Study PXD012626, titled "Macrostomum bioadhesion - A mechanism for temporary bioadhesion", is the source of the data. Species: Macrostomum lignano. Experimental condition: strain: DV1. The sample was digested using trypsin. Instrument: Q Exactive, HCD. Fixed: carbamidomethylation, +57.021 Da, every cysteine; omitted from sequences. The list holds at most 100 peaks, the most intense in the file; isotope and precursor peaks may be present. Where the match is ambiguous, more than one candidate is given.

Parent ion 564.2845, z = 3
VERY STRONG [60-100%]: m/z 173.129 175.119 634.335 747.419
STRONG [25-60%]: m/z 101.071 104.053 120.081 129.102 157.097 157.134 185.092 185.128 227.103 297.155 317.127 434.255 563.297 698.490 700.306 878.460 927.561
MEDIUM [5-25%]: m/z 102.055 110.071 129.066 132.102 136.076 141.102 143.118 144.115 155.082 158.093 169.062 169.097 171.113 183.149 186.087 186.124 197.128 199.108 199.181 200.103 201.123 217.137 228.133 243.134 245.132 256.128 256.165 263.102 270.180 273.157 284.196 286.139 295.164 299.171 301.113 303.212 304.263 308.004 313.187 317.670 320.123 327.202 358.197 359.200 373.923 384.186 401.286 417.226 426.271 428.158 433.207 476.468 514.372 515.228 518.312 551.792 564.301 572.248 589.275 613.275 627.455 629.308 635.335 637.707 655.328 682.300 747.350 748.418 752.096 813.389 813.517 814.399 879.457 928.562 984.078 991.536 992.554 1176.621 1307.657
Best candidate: SPAQMGQLMLAEMKR
Probability correct: 99%
Runners-up: none
Calculated mass: 1689.8365 Da
Explained intensity: 46%
Bond coverage: 12 of 14
Measured neutral mass: 1689.832 Da
Order taken from the database: S1-P2, A11-E12
Identified fragments:
| m/z | ion |
|---|---|
| 175.119 | y1 |
| 303.212 | y2 |
| 434.255 | y3 |
| 634.335 | y5 |
| 317.670 | y5^2+ |
| 747.419 | y6 |
| 878.460 | y7 |
| 991.536 | y8 |
| 1176.621 | y10 |
| 1307.657 | y11 |
| 185.092 | b2 |
| 256.128 | b3 |
| 384.186 | b4 |
| 515.228 | b5 |
| 572.248 | b6 |
| 700.306 | b7 |
| 813.389 | b8 |
| 158.093 | y1-17 |
| 417.226 | y3-17 |
| 551.792 | y9-17^2+ |
| 682.300 | b7-18 |
| 157.097 | a2 |
| 228.133 | a3 |
| 297.155 | int(PAQ) |
| 299.171 | int(GQL) |
| 317.127 | int(QMG) |
| 613.275 | int(PAQMGQ) |
| 101.071 | Imm-Q |
| 102.055 | Imm-E |
| 104.053 | Imm-M |
| 635.335 | y5 13C |
| 748.418 | y6 13C |
| 814.399 | b8 13C |
| 879.457 | y7 13C |